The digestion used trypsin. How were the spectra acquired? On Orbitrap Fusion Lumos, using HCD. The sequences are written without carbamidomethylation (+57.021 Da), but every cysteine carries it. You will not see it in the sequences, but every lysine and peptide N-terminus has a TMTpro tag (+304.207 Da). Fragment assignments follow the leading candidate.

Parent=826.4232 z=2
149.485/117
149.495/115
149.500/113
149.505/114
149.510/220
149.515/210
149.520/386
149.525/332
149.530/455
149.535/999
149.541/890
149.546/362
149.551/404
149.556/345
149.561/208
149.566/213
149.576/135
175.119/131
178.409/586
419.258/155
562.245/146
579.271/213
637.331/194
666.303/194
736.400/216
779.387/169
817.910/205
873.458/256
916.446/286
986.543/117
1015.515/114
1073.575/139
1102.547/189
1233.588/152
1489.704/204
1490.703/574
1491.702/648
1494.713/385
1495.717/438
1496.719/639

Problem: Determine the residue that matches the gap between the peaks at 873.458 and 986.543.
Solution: The spacing comes out at 113.085. That corresponds to leucine or isoleucine (L/I), residue mass 113.084.

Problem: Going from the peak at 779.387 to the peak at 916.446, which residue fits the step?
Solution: The distance between the peaks is 137.059, which fits the residue mass of histidine (H), 137.059.

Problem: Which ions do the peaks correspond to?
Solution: y1 at 175.12; y4 at 579.27; y5 at 666.30; y6 at 779.39; y7 at 916.45; y8 at 1015.52; y9 at 1102.55; y10 at 1233.59; b1 at 419.26; b3 at 637.33; b4 at 736.40; b5 at 873.46; b6 at 986.54; b7 at 1073.58; y4-NH3 at 562.25; precursor-NH3^2+ at 817.91

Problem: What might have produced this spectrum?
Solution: NMSVHLSPCFR
Assignment confidence: 0.99
Runners-up: none

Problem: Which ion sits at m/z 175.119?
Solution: What appears at m/z 175.119 is y1, namely the last residue (R), charge 1+.

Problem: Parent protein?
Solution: Small ribosomal subunit protein uS17 (RPS11, P62280), residues 108 to 118.